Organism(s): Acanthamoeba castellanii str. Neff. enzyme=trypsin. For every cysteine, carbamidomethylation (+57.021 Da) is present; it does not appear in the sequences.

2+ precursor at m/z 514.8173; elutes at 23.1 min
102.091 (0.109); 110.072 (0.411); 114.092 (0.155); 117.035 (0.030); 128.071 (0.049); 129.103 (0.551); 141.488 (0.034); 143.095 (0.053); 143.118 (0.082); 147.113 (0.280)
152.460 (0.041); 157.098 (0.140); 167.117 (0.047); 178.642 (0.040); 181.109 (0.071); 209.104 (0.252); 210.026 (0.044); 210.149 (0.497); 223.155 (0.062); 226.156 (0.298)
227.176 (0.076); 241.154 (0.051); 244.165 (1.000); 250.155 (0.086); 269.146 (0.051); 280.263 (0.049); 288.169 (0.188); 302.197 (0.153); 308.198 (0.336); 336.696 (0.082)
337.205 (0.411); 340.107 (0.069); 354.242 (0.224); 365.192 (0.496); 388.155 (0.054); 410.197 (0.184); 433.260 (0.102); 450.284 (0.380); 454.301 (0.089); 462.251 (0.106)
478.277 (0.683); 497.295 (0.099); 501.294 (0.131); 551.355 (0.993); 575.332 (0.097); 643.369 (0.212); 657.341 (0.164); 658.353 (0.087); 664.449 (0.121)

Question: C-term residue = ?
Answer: Lysine, written K.

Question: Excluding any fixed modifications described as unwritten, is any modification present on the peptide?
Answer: No reportable modification.

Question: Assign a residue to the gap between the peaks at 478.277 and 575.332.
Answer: With a residue mass of 97.053, proline (P) matches the gap of 97.055.

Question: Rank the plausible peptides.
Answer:
* GVAHLPPLPK	firm

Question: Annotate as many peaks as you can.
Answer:
immonium H	110.072
a2+	129.103
y1+	147.113
b2+	157.098
internal-AH-CO	181.109
internal-AH	209.104
y2-H2O+	226.156
y2+	244.165
b6++	288.169
internal-LPP	308.198
b7++	336.696
b4+	365.192
a5+	450.284
y4+	454.301
b5+	478.277
y5+	551.355
b6+	575.332

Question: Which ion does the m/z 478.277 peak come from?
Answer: At m/z 478.277: b5+, corresponding to the first 5 residues (GVAHL), charge 1+.

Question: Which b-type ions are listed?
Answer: b2, b4, b5, b6 and b7.